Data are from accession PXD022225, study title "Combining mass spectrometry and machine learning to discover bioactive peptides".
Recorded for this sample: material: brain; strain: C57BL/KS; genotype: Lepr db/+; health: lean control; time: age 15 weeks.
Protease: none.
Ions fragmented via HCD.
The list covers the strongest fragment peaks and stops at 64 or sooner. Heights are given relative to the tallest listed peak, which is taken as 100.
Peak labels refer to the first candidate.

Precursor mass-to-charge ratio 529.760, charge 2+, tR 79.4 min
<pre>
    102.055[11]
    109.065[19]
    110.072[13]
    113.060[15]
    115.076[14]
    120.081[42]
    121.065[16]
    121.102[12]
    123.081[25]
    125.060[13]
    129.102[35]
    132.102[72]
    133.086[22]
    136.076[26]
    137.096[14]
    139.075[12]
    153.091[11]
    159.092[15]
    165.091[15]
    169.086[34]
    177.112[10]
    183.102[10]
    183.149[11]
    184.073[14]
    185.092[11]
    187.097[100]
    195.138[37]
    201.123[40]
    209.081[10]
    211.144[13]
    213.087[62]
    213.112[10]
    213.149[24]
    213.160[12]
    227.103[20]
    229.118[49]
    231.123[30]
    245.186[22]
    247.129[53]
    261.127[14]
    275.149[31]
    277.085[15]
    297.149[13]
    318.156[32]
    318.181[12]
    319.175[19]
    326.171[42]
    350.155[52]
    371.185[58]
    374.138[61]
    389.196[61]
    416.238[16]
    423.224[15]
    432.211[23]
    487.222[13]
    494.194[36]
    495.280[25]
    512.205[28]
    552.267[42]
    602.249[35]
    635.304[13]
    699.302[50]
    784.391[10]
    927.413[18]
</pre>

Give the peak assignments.
y1 +L = 132.10; y2 +D = 247.13; b2 +PD = 213.09; b3 +L = 326.17; b4 +P = 423.22; b5 +E = 552.27; b6 +M[+15.9949] = 699.30; b8 +LD = 927.41; y2-H2O = 229.12; b6-CH4SO = 635.30; a2 = 185.09; internal PEM[+15.9949] = 374.14; internal LPEM[+15.9949] = 487.22; internal PEM[+15.9949]LD = 602.25; imm. E = 102.06

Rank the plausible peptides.
PDLPEM[+15.9949]LDL
Assignment confidence: very high, 99%
Other possibilities: none in contention

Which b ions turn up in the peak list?
b2, b3, b4, b5, b6 and b8.

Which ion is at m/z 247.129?
The signal at m/z 247.129 corresponds to y2, namely the last 2 residues (DL), charge 1+.

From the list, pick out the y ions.
y1 and y2.